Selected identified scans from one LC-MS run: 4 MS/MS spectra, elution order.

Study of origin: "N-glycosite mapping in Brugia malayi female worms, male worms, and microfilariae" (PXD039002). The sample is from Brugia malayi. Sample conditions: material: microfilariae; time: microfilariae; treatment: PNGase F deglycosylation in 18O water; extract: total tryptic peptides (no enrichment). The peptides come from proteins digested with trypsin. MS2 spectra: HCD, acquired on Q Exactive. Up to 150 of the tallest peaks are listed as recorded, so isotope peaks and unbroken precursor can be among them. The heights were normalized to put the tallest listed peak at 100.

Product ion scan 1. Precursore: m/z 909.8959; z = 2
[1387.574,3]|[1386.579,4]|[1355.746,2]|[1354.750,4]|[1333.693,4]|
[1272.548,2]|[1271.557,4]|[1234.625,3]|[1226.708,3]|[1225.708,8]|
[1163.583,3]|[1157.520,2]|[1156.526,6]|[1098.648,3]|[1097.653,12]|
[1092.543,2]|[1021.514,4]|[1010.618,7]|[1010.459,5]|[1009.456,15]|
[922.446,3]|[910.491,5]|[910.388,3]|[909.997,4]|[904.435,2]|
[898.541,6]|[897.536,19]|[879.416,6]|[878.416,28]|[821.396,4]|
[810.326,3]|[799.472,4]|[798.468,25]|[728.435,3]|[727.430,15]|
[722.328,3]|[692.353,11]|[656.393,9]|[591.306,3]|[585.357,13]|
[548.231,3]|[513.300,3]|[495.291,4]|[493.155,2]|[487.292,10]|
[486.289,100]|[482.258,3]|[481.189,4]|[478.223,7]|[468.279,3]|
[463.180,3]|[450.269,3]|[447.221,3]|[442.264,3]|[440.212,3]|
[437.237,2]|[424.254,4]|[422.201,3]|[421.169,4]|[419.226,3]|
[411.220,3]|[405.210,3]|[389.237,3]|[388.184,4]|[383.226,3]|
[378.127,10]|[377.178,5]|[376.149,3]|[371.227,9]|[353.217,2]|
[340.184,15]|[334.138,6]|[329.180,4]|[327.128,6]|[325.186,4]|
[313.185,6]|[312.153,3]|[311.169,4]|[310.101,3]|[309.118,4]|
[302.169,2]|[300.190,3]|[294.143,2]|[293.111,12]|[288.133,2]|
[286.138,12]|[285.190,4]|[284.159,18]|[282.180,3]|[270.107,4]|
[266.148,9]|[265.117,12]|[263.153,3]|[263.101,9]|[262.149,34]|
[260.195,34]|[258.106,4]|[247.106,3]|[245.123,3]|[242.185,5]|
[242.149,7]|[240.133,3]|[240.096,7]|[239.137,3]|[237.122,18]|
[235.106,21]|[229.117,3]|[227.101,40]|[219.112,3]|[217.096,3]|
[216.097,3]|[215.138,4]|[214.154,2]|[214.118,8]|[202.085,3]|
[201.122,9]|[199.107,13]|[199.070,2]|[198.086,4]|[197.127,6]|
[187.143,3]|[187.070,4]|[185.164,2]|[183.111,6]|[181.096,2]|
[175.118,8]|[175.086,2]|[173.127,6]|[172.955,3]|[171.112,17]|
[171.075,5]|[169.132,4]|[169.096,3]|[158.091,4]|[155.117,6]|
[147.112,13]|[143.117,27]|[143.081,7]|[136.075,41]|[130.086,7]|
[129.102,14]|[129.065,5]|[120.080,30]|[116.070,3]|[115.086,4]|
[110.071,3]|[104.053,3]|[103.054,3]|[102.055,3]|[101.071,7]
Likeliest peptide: GLDFDDFMGETITDSR - secure
Annotated peaks:
ion	m/z
imm E	102.055
imm M	104.053
imm F	120.080
a2	143.117
y1-NH3	158.091
b2	171.112
y1	175.118
y2-NH3	245.123
y2	262.149
y2 isotope	263.153
b3	286.138
y3	377.178
internal DFD	378.127
y4	478.223
internal DFDD	493.155
b5	548.231
y5	591.306
y6	692.353
b7	810.326
y7	821.396
y8	878.416
y8 isotope	879.416
y9	1009.456
y9 isotope	1010.459
y10	1156.526
y10 isotope	1157.520
y11	1271.557
y12	1386.579
y12 isotope	1387.574
Probable co-eluting peptide: LSTYEQSLVAAAVPELK (2+), giving y1 147.112, b2 201.122, y2 260.195, b3 302.169, y3 389.237, y4 486.289, y5 585.357, y6 656.393, b6 722.328, y7 727.430, y8 798.468, y9 897.536, b8 922.446, y10 1010.618, b9 1021.514, y11 1097.653, b11 1163.583, y12 1225.708, b12 1234.625, b13 1333.693, y13 1354.750

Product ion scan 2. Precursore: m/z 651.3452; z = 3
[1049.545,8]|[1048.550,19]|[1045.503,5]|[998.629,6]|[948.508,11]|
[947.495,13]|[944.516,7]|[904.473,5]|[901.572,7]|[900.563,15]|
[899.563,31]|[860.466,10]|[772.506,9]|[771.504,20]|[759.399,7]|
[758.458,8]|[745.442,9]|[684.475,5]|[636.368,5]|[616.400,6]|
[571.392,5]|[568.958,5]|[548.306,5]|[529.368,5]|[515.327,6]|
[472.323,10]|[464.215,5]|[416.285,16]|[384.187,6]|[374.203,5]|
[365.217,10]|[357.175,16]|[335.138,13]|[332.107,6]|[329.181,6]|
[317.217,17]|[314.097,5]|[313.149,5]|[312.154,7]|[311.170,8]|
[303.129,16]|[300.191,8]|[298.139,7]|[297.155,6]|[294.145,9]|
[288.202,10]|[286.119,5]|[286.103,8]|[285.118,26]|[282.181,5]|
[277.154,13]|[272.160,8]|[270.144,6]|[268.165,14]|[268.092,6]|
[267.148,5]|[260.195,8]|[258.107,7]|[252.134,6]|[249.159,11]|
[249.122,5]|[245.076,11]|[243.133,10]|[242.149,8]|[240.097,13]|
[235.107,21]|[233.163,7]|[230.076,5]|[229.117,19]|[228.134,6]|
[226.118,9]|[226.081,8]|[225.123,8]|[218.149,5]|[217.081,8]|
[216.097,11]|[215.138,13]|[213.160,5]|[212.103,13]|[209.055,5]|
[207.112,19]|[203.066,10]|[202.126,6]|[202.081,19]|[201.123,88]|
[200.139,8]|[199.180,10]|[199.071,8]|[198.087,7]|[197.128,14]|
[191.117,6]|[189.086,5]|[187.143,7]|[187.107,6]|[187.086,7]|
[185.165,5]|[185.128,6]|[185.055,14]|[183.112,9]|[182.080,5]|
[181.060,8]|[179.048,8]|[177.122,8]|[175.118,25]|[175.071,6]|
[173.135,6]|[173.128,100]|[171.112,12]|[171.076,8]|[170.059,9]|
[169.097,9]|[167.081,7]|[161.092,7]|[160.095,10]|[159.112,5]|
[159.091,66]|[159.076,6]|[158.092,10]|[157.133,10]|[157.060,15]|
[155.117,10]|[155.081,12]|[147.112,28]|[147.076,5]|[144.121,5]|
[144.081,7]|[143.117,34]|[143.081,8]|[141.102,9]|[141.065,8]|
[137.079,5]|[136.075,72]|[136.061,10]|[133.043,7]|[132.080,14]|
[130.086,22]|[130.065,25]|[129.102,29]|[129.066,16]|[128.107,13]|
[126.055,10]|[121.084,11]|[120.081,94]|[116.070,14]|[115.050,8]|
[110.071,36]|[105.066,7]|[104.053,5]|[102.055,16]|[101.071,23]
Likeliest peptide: SIAYLENITSDESIVGIK - secure
Annotated peaks:
ion	m/z
imm E	102.055
y1-H2O	129.102
y1-NH3	130.086
imm Y	136.075
imm Y isotope	137.079
y1	147.112
y3++	159.112
a2	173.128
b2-H2O	183.112
b2	201.123
b2 isotope	202.126
y2	260.195
b3	272.160
y3-NH3	300.191
internal NIT-H2O	311.170
internal SDE-H2O	314.097
y3	317.217
internal NIT	329.181
internal SDE	332.107
internal LEN	357.175
y4	416.285
y5	529.368
b5	548.306
y6	616.400
y7	745.442
y14++	759.399
y8	860.466
b8	904.473
y9	947.495
y10	1048.550
y10 isotope	1049.545

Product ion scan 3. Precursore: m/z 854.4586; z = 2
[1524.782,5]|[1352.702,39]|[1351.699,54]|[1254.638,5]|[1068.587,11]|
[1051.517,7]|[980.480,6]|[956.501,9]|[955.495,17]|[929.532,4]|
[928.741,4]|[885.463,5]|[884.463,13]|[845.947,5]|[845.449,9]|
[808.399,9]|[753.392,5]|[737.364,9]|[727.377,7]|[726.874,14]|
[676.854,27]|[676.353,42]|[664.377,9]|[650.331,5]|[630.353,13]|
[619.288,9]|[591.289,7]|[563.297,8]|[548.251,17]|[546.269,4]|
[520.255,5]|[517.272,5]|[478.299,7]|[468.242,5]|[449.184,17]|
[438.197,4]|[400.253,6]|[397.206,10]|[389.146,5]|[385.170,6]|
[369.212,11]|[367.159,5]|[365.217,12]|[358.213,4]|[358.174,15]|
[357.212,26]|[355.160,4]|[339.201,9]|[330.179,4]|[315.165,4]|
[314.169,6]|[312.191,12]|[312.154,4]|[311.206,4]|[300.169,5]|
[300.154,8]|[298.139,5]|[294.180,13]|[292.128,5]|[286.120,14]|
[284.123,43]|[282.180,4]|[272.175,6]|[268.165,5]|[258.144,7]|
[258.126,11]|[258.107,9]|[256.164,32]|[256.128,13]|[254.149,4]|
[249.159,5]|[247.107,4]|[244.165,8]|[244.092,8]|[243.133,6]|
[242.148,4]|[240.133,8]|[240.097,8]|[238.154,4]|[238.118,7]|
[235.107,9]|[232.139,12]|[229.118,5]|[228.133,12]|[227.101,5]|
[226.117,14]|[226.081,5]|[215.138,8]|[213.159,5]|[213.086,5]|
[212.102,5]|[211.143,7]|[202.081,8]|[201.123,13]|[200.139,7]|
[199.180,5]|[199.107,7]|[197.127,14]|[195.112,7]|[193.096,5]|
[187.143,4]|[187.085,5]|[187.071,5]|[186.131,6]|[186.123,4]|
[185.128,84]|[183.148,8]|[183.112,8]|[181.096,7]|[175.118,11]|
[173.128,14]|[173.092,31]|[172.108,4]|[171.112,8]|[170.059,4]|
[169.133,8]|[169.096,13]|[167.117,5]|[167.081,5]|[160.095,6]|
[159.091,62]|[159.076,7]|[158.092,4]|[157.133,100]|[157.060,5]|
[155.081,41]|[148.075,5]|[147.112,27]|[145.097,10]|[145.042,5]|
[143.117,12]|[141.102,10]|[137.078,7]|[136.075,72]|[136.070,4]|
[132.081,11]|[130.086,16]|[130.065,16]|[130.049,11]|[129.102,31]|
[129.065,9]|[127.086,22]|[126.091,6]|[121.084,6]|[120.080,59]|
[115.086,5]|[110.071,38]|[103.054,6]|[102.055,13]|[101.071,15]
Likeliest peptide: AIATPGEIAGYWLAFK - secure
Annotated peaks:
ion	m/z
internal AG-CO	101.071
imm E	102.055
imm F	120.080
imm F isotope	121.084
internal PG-CO	127.086
internal AG	129.065
y1-H2O	129.102
y1-NH3	130.086
imm Y	136.075
imm Y isotope	137.078
internal AT-CO	145.097
y1	147.112
internal PG	155.081
a2	157.133
internal GE-CO	159.076
imm W	159.091
imm W isotope	160.095
b2-H2O	167.117
internal TP-CO	171.112
internal AT	173.092
internal TP-H2O	181.096
b2	185.128
b2 isotope	186.131
internal GE	187.071
internal TP	199.107
internal EI-CO	215.138
internal TPG-H2O	238.118
b3-H2O	238.154
internal IAG	242.148
internal EI	243.133
internal TPG	256.128
b3	256.164
internal WL-CO	272.175
internal PGE	284.123
internal AGY	292.128
y2	294.180
internal GEI	300.154
internal WL	300.169
internal EIA	314.169
b4-H2O	339.201
b4	357.212
b4 isotope	358.213
y3	365.217
internal TPGE	385.170
internal PGEI	397.206
internal PGEIA	468.242
y4	478.299
internal GYWL	520.255
y5	664.377
y12++	676.353
y12++ isotope	676.854
y13++	726.874
y13++ isotope	727.377
y14-H2O++	753.392
precursor-H2O++	845.449
precursor-H2O++ isotope	845.947
y7	884.463
y7 isotope	885.463
y8	955.495
y8 isotope	956.501
y9	1068.587
y11	1254.638
y12	1351.699
y12 isotope	1352.702

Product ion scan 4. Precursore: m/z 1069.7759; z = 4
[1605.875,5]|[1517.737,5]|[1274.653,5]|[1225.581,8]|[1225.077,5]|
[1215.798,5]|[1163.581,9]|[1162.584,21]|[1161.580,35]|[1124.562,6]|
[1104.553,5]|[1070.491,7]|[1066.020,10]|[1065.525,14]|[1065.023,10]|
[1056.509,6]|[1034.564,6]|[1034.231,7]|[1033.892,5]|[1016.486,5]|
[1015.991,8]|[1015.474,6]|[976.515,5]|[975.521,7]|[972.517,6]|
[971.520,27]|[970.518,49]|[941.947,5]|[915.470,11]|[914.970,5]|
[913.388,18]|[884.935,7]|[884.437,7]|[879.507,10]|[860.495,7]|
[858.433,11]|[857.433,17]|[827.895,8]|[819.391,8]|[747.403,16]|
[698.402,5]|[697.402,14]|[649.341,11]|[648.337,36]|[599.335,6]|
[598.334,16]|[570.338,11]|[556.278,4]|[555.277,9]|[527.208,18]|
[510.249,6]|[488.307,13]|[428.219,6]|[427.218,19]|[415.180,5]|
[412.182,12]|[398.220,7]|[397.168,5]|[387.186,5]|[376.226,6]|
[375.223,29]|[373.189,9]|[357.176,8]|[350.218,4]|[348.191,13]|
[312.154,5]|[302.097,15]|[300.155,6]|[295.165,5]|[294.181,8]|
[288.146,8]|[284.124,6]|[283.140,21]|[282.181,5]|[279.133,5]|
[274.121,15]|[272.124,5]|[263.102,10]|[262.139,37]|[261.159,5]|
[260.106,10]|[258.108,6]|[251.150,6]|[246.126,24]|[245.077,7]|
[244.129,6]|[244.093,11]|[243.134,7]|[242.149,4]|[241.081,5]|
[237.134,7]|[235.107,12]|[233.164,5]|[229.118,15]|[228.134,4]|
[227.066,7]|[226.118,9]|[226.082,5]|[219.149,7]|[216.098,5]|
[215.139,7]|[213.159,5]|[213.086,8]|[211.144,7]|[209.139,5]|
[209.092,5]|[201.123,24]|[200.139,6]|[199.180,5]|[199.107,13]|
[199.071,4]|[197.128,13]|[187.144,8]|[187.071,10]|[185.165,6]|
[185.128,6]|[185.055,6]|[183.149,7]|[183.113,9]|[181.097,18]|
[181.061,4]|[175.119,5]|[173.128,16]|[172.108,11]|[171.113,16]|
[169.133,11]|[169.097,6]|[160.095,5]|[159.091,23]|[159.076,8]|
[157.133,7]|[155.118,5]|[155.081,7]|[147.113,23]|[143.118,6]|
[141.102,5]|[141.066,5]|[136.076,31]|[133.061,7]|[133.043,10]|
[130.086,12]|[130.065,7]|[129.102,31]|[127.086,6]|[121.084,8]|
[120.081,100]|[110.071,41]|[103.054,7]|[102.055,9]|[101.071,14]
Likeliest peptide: SIFLHVC(cam)IPGQEDSALDFVGDFPTLDQLGEDLVC(cam)ILDK - secure
Annotated peaks:
ion	m/z
imm Q	101.071
imm E	102.055
imm H	110.071
imm F	120.081
imm F isotope	121.084
internal PG-CO	127.086
y1-H2O	129.102
y1-NH3	130.086
imm C(cam)	133.043
internal SA-H2O	141.066
internal LG-CO	143.118
y1	147.113
internal PG	155.081
internal AL-CO	157.133
internal SA	159.076
internal LG	171.113
a2	173.128
internal PT-H2O	181.097
b2-H2O	183.113
internal IP-CO	183.149
internal AL	185.128
internal LV-CO	185.165
internal GE	187.071
internal TL-CO	187.144
internal TL-H2O	197.128
internal PT	199.107
b2	201.123
internal HV-CO	209.139
internal IP	211.144
internal LV	213.159
internal TL	215.139
internal DQ-CO	216.098
internal ED-H2O	227.066
internal LD	229.118
internal IF-CO	233.164
internal DF-CO	235.107
internal HV	237.134
internal QL	242.149
internal DQ	244.093
y2-H2O	244.129
internal ED	245.077
internal C(cam)I-CO	246.126
internal LH	251.150
internal QE	258.108
internal VC(cam)	260.106
internal IF	261.159
y2	262.139
internal DF	263.102
internal VGD	272.124
internal C(cam)I	274.121
internal PGQ	283.140
internal ALD	300.155
internal GED	302.097
b3	348.191
internal LHV	350.218
internal LDQ	357.176
internal VC(cam)I	373.189
y3	375.223
y3 isotope	376.226
internal DSAL	387.186
internal HVC(cam)	397.168
internal FLH	398.220
internal PGQE	412.182
internal LGED	415.180
internal PTLD	427.218
internal PTLD isotope	428.219
y4	488.307
internal LHVC(cam)	510.249
internal PGQED	527.208
internal PTLDQ	555.277
internal PTLDQ isotope	556.278
a5	570.338
b5	598.334
b5 isotope	599.335
y5	648.337
y5 isotope	649.341
b6	697.402
b6 isotope	698.402
y6	747.403
b15-NH3++	819.391
b15++	827.895
b7	857.433
b7 isotope	858.433
y7	860.495
b16++	884.437
b16++ isotope	884.935
y16++	914.970
b17++	941.947
b8	970.518
b8 isotope	971.520
b8 2nd isotope	972.517
y8	975.521
b19-NH3++	1056.509
b19++	1065.023
b19++ isotope	1065.525
b19++ 2nd isotope	1066.020
y9	1104.553
y10	1161.580
y10 isotope	1162.584
y10 2nd isotope	1163.581
y11	1274.653
y13	1517.737